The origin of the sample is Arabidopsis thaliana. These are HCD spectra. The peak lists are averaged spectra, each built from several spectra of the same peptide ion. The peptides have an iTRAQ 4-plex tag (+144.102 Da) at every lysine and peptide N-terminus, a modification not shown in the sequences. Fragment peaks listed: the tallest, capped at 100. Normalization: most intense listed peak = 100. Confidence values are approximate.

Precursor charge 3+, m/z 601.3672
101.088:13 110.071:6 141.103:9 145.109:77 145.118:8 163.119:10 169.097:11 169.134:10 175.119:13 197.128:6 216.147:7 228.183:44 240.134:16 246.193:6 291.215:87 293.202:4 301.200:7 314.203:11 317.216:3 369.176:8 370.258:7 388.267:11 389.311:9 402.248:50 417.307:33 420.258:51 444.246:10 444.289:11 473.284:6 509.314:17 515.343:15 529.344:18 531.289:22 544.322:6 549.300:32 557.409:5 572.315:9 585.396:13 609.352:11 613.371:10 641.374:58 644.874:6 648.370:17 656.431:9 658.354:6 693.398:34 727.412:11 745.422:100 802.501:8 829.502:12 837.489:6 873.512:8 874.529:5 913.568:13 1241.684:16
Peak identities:
- 141.103: int PA-CO
- 145.109: whole tag
- 169.097: int PA
- 169.134: int PV-CO
- 197.128: int PV
- 240.134: int PAA
- 291.215: y1
- 293.202: b3^2
- 369.176: int PAAE
- 370.258: int KP
- 389.311: a1
- 402.248: y2-H2O
- 417.307: b1
- 420.258: y2
- 473.284: int AEK
- 509.314: y6^2
- 529.344: b6^2
- 531.289: y3-H2O
- 544.322: int AAEK
- 549.300: y3
- 585.396: b3
- 609.352: y8^2
- 641.374: int PAAEK
- 644.874: y9^2
- 648.370: y4
- 656.431: b4
- 693.398: y10^2
- 727.412: y5-H2O
- 745.422: y5
Putative peptide: KPAAEKPVEEK (confidence 99%)
Modifications: only the fixed ones
Formula: C70[13C]12H140N18[15N]4O22
Matched intensity: 73%
Protein: Histone H2B.6 (H2B, O23629)
Position in protein: 13-23
Species: Arabidopsis thaliana
Residues the ladder does not order: none